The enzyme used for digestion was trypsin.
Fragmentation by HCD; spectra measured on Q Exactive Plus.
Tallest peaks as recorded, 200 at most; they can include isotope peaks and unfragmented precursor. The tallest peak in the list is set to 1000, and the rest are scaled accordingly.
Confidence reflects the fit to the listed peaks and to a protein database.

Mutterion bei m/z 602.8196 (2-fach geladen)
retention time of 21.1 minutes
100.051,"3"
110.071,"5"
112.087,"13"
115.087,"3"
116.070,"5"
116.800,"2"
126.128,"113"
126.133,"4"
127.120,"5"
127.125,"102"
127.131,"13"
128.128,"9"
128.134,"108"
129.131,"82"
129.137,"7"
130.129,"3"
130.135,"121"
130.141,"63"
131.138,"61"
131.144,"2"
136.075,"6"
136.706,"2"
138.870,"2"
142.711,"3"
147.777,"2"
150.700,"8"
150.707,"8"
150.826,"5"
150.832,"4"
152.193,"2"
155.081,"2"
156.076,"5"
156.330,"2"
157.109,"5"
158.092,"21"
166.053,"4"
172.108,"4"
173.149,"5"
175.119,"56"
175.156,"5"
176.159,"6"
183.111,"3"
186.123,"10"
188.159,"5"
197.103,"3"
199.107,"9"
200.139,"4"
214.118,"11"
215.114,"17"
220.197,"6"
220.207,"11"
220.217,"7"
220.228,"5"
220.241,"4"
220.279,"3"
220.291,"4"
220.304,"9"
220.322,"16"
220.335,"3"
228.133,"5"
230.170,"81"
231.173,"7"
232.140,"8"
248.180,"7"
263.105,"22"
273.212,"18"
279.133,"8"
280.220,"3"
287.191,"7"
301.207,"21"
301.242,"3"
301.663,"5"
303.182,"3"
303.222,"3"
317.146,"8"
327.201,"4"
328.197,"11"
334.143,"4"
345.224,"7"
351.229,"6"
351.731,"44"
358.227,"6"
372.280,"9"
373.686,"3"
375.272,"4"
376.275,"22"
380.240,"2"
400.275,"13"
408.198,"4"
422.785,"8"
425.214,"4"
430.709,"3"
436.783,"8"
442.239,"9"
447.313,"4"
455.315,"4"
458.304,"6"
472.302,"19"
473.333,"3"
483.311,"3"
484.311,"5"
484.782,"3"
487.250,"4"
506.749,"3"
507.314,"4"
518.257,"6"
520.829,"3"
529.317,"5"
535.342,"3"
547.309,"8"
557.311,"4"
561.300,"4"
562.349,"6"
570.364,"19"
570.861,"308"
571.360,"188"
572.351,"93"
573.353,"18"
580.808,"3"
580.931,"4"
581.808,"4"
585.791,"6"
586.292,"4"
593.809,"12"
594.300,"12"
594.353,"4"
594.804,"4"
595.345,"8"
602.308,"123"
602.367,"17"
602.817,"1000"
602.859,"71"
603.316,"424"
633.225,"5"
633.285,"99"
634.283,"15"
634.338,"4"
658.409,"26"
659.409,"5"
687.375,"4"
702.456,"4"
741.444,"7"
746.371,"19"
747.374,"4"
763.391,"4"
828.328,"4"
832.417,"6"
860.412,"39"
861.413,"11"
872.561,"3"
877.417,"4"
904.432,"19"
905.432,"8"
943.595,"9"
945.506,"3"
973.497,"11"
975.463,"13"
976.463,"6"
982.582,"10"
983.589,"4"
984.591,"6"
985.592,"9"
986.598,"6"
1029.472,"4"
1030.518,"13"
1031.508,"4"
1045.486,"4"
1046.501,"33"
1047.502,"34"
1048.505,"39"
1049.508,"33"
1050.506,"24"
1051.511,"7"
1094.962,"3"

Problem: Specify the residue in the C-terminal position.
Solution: R, arginine.

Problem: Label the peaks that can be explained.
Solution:
y1+: 175.119
y2+: 232.140
y3+: 345.224
y5+: 572.351
y6+: 687.375
y8+: 904.432
b1+: 301.207
b2+: 358.227
b3+: 518.257
b4+: 633.285
b5+: 746.371
b6+: 860.412
b7+: 973.497
b8+: 1030.518
y1-H2O+: 157.109
y1-NH3+: 158.092
y2-NH3+: 215.114
y3-NH3+: 328.197
y4-NH3+: 442.239
a1+: 273.212
a6+: 832.417
a7+: 945.506
precursor-H2O++: 593.809
precursor-NH3++: 594.300
precursor++: 602.817
immonium R-NH3: 112.087
tag ion: 230.170
reporter: 126.128
reporter: 126.133
reporter: 127.120
reporter: 127.125
reporter: 127.131
reporter: 128.128
reporter: 128.134
reporter: 129.131
reporter: 129.137
reporter: 130.129
reporter: 130.135
reporter: 130.141
reporter: 131.138
reporter: 131.144
tag ion M+1: 231.173
y5+ M+1: 573.353
precursor-NH3++ M+1: 594.804
precursor++ M+1: 603.316
b4+ M+1: 634.283
b5+ M+1: 747.374
b6+ M+1: 861.413
y8+ M+1: 905.432

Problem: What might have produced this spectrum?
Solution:
#1 [+229.1629]-AGC[+57.0215]DLNLGR (very high, 99%)